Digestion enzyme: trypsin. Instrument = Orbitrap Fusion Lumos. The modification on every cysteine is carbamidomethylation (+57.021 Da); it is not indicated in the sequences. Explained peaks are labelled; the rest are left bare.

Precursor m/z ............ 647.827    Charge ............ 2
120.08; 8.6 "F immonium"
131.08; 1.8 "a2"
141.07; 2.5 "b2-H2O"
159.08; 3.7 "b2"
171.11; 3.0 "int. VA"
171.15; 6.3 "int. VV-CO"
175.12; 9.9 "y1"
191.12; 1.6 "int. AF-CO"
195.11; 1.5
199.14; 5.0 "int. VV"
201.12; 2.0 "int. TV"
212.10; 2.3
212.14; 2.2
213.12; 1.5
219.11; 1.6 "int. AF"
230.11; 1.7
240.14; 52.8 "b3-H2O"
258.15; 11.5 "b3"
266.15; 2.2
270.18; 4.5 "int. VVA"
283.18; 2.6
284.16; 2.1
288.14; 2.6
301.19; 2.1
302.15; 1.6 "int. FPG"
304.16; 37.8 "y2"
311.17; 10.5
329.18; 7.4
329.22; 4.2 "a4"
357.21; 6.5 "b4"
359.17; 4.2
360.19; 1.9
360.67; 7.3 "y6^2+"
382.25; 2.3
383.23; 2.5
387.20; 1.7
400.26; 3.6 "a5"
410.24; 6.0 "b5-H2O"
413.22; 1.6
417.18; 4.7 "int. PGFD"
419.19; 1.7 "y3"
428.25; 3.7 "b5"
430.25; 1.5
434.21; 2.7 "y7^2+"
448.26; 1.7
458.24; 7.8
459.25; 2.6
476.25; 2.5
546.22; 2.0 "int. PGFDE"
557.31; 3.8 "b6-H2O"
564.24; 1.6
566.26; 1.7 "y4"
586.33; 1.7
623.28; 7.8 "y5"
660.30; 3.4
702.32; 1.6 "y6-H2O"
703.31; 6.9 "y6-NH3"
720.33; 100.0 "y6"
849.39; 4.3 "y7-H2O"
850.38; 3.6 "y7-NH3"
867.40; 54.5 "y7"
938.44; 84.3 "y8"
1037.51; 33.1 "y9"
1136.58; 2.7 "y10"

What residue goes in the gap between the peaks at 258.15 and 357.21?
The match is valine (V): gap 99.06, residue mass 99.07.

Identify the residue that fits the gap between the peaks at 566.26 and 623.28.
Measured gap 57.02 versus residue mass 57.02: a match to glycine (G).

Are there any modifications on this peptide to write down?
The answer is no.

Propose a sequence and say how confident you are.
GTVVAFPGFDER (prob. 0.99)